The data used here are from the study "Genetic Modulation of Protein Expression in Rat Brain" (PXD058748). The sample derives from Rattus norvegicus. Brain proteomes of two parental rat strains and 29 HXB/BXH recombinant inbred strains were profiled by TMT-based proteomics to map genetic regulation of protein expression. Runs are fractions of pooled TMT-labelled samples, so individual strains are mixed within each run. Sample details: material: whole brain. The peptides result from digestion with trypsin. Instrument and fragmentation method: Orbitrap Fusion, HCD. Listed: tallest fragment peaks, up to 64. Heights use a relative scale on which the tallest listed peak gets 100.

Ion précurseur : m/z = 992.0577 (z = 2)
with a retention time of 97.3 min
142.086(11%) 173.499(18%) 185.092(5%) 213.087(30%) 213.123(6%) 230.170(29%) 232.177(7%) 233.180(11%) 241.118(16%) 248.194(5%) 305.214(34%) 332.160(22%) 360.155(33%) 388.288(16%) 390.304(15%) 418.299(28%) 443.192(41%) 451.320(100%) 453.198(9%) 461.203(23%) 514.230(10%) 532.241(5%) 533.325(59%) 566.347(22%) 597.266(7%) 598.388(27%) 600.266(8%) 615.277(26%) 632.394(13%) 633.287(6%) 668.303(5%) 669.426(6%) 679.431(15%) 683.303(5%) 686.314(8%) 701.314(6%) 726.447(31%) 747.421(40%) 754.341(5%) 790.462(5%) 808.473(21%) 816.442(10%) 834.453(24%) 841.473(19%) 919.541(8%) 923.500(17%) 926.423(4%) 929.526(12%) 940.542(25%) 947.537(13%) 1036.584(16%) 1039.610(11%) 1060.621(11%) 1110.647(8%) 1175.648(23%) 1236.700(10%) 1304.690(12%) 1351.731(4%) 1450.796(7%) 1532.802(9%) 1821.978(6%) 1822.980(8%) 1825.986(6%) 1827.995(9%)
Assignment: (tmtpro)-LDVDSILDELDK(tmtpro), confident, 99%
Formula: C75[13C]14H149N15[15N]4O30 | Error: -3.0 ppm | Matched intensity: 50% | Bond coverage: 11 of 11 | Source protein: RNA polymerase II-associated protein 3 (Rpap3, Q68FQ7) | Residues: 96-107 | Organism: Rattus norvegicus
Ions assigned:
142.086(11%)(?) 173.499(18%)(?) 185.092(5%)(?) 213.087(30%)(?) 213.123(6%)(?) 230.170(29%)(?) 232.177(7%)(?) 233.180(11%)(?) 241.118(16%)(?) 248.194(5%)(?) 305.214(34%)(tag ion) 332.160(22%)(?) 360.155(33%)(?) 388.288(16%)(?) 390.304(15%)(a1) 418.299(28%)(b1) 443.192(41%)(?) 451.320(100%)(y1) 453.198(9%)(?) 461.203(23%)(?) 514.230(10%)(?) 532.241(5%)(?) 533.325(59%)(b2) 566.347(22%)(y2) 597.266(7%)(?) 598.388(27%)(?) 600.266(8%)(?) 615.277(26%)(?) 632.394(13%)(b3) 633.287(6%)(?) 668.303(5%)(?) 669.426(6%)(?) 679.431(15%)(y3) 683.303(5%)(?) 686.314(8%)(?) 701.314(6%)(?) 726.447(31%)(?) 747.421(40%)(b4) 754.341(5%)(?) 790.462(5%)(y4-H2O) 808.473(21%)(y4) 816.442(10%)(b5-H2O) 834.453(24%)(b5) 841.473(19%)(?) 919.541(8%)(a6) 923.500(17%)(y5) 926.423(4%)(?) 929.526(12%)(b6-H2O) 940.542(25%)(?) 947.537(13%)(b6) 1036.584(16%)(y6) 1039.610(11%)(?) 1060.621(11%)(b7) 1110.647(8%)(?) 1175.648(23%)(b8) 1236.700(10%)(y8) 1304.690(12%)(b9) 1351.731(4%)(y9) 1450.796(7%)(y10) 1532.802(9%)(b11) 1821.978(6%)(?) 1822.980(8%)(?) 1825.986(6%)(?) 1827.995(9%)(?)